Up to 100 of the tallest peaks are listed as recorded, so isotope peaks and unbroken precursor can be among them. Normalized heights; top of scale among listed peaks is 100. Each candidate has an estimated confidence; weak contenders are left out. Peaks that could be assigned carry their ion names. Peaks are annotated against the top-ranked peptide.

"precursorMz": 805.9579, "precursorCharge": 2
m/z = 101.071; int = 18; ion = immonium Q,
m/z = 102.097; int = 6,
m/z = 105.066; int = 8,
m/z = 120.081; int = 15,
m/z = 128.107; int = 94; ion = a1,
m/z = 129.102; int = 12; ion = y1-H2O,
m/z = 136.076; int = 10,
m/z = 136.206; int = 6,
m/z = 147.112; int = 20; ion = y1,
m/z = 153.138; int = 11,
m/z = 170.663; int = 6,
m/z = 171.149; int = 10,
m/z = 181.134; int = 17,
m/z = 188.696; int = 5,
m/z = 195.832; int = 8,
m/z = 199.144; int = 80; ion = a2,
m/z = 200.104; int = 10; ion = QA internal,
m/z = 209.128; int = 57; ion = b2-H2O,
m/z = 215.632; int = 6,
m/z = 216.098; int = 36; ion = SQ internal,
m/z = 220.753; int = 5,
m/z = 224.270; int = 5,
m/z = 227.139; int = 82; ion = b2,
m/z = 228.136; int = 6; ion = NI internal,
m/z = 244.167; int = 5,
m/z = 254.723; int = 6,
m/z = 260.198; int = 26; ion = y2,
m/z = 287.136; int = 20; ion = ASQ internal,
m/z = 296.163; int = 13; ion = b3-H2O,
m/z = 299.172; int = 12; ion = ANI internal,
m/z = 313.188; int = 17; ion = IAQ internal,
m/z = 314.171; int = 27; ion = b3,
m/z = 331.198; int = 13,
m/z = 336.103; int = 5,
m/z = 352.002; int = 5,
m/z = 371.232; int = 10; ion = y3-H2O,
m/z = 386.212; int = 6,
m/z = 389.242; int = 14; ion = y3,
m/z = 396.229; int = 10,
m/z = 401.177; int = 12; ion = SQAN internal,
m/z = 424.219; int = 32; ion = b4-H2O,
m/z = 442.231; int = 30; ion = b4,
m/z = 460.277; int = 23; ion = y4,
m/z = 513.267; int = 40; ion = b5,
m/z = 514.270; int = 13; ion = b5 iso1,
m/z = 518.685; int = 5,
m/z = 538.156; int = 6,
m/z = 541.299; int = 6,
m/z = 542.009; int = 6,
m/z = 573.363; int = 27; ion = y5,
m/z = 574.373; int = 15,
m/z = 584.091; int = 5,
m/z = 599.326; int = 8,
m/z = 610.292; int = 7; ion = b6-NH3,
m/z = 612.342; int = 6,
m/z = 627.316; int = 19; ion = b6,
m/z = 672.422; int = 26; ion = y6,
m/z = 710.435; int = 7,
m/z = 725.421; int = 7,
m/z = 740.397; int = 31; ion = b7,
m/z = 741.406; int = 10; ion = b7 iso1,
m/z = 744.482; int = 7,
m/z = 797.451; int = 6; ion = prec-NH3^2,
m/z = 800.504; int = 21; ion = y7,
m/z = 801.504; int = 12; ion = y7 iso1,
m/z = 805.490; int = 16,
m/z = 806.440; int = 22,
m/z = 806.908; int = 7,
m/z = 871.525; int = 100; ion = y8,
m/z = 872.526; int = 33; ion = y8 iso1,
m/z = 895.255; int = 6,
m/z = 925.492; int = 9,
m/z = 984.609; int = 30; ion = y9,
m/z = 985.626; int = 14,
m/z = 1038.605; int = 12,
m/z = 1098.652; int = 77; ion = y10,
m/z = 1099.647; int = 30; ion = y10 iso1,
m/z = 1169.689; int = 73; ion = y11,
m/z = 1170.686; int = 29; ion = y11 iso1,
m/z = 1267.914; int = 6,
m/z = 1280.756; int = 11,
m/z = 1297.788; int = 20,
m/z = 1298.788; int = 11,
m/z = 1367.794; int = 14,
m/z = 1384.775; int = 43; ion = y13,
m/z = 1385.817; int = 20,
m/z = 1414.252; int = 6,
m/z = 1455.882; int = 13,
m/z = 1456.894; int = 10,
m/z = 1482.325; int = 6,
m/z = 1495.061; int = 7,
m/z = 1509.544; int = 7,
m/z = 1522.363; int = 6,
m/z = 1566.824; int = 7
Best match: [Acetyl]-LASQANIAQVLAELK
Confidence: 0.99
Elemental formula: C71H123N19O23 | Calculated monoisotopic mass: 1609.9039 Da | Error: -1.7 ppm | Bond coverage: 13 of 14 | Observed mass: 1609.901 Da

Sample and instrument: Sample: Homo sapiens. Proteins were subjected to digestion with trypsin. The spectra were recorded with HCD fragmentation.